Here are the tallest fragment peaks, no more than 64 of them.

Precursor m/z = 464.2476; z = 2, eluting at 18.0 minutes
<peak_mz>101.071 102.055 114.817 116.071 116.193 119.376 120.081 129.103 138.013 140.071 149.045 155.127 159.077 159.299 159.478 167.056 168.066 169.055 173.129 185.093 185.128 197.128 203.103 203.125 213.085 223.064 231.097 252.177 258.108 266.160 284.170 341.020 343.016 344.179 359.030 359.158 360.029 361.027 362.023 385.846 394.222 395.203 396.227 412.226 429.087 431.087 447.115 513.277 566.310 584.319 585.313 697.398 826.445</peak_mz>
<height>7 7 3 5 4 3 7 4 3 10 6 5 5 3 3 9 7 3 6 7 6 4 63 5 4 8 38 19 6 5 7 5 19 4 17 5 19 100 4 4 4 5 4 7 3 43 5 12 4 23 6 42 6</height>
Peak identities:
mz,ion
155.127,y1+ +K[Label:13C(6)15N(2)]
284.170,y2+ +E
412.226,y3+ +Q
513.277,y4+ +T
584.319,y5+ +A
697.398,y6+ +L
826.445,y7+ +E
231.097,b2+ +TE
344.179,b3+ +L
266.160,y2-H2O+
394.222,y3-H2O+
395.203,y3-NH3+
566.310,y5-H2O+
213.085,b2-H2O+
203.103,a2+
359.158,internal TQE
101.071,Q immonium
102.055,E immonium
What it could be:
1. TELATQEK[Label:13C(6)15N(2)] | 99%
Elemental formula: C32[13C]6H66N8[15N]2O16
Error: +0.7 ppm
Explained intensity: 40%
Bond coverage: 7 of 7
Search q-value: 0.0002
Source protein: Plectin (PLEC, Q15149)
Organism: Homo sapiens
Precursor neutral mass: 926.481 Da

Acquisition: The sample derives from Homo sapiens. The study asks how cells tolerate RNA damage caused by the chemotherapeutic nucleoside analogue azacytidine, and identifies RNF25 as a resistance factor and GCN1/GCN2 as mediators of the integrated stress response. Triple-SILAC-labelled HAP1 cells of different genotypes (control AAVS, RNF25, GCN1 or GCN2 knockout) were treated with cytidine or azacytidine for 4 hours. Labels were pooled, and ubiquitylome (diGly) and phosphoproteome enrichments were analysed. Recorded for this sample: strain: HAP1; material: cells; dose: 5 µM; time: 4 hours; extract: diGly (ubiquitin remnant) peptide enrichment. The sample was digested using trypsin. The mass spectrometer used was Q Exactive Plus, with HCD as the fragmentation method.